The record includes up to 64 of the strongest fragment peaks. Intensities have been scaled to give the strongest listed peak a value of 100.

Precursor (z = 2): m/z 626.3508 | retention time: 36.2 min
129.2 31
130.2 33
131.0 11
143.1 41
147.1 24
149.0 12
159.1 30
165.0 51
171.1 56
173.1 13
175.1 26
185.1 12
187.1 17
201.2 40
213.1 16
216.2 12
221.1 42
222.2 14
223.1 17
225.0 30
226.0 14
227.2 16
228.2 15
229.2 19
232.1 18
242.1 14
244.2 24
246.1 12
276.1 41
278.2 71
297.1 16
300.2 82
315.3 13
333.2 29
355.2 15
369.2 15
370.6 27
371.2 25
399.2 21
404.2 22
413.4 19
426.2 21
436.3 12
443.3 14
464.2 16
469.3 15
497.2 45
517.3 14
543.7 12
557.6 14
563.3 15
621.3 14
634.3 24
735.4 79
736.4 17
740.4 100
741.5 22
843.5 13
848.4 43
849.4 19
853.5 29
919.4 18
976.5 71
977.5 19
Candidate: VAEVLPAEQAPK
Match confidence: high, 99%
Could also be: none found
Modified residues: none
Calculated mass: 1250.6871 Da
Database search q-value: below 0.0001
Neutral mass: 1250.687 Da
Residues the ladder does not order: V1-A2, P6-E8
Identified fragments:
129.2 31 y1-H2O
130.2 33 unknown
131.0 11 unknown
143.1 41 a2
147.1 24 y1
149.0 12 unknown
159.1 30 unknown
165.0 51 unknown
171.1 56 b2
173.1 13 unknown
175.1 26 unknown
185.1 12 unknown
187.1 17 unknown
201.2 40 unknown
213.1 16 unknown
216.2 12 unknown
221.1 42 unknown
222.2 14 unknown
223.1 17 unknown
225.0 30 unknown
226.0 14 unknown
227.2 16 y2-NH3
228.2 15 unknown
229.2 19 unknown
232.1 18 unknown
242.1 14 unknown
244.2 24 y2
246.1 12 unknown
276.1 41 unknown
278.2 71 unknown
297.1 16 y3-H2O
300.2 82 b3
315.3 13 y3
333.2 29 unknown
355.2 15 unknown
369.2 15 unknown
370.6 27 unknown
371.2 25 a4
399.2 21 b4
404.2 22 unknown
413.4 19 unknown
426.2 21 y4-NH3
436.3 12 unknown
443.3 14 y4
464.2 16 unknown
469.3 15 unknown
497.2 45 unknown
517.3 14 unknown
543.7 12 unknown
557.6 14 unknown
563.3 15 unknown
621.3 14 unknown
634.3 24 unknown
735.4 79 unknown
736.4 17 unknown
740.4 100 y7
741.5 22 y7 isotope
843.5 13 unknown
848.4 43 unknown
849.4 19 unknown
853.5 29 y8
919.4 18 b9-H2O
976.5 71 unknown
977.5 19 unknown

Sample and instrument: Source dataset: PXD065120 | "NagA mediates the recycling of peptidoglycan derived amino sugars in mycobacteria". The origin of the sample is Mycolicibacterium smegmatis. Recorded for this sample: material: whole cells; medium: Middlebrook 7H9; time: mid-exponential phase (OD600 0.8); genotype: nagA deletion mutant. Digestion enzyme: trypsin. Acquisition was done on Orbitrap Fusion. Low-resolution MS/MS; allow 0.5 m/z on fragment masses.